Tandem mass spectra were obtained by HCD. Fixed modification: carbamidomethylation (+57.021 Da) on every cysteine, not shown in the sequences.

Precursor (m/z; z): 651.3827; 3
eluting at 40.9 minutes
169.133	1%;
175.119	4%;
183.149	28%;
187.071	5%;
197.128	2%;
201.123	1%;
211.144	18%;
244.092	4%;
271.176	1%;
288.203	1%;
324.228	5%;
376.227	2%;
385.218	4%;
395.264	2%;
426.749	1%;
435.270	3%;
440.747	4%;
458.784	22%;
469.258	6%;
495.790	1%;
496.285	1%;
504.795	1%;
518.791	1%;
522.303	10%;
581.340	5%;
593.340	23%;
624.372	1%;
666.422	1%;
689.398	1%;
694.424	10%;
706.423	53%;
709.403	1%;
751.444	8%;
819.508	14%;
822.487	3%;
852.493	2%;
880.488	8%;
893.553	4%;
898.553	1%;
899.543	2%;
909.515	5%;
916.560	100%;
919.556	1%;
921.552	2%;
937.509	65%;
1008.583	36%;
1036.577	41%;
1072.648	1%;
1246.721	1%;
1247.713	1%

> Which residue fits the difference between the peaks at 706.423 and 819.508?
The interval measures 113.085 and matches leucine or isoleucine (L/I), residue mass 113.084.

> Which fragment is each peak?
175.119 [y1 +R], 288.203 [y2 +L], 435.270 [y3 +F], 522.303 [y4 +S], 593.340 [y5 +A], 706.423 [y6 +L], 819.508 [y7 +I], 916.560 [y8 +P], 458.784 [y8^2], 1072.648 [y10 +GV], 385.218 [b3 +DLR], 581.340 [b5 +PV], 694.424 [b6 +L], 751.444 [b7 +G], 376.227 [b7^2], 880.488 [b8 +E], 440.747 [b8^2], 937.509 [b9 +G], 469.258 [b9^2], 1036.577 [b10 +V], 518.791 [b10^2], 1246.721 [b12 +PI], 271.176 [y2-17], 689.398 [y6-17], 898.553 [y8-18], 201.123 [a2], 852.493 [a8], 909.515 [a9], 1008.583 [a10], 169.133 [int PV-28], 183.149 [int PI-28], 187.071 [int GE], 197.128 [int PV], 211.144 [int PI], 244.092 [int GEG], 324.228 [int PIL], 395.264 [int PILA]

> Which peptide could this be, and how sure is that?
DLRPVLGEGVPILASFLR, confident

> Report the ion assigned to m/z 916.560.
The peak at m/z 916.560 belongs to y8, i.e. the last 8 residues (PILASFLR), charge 1+.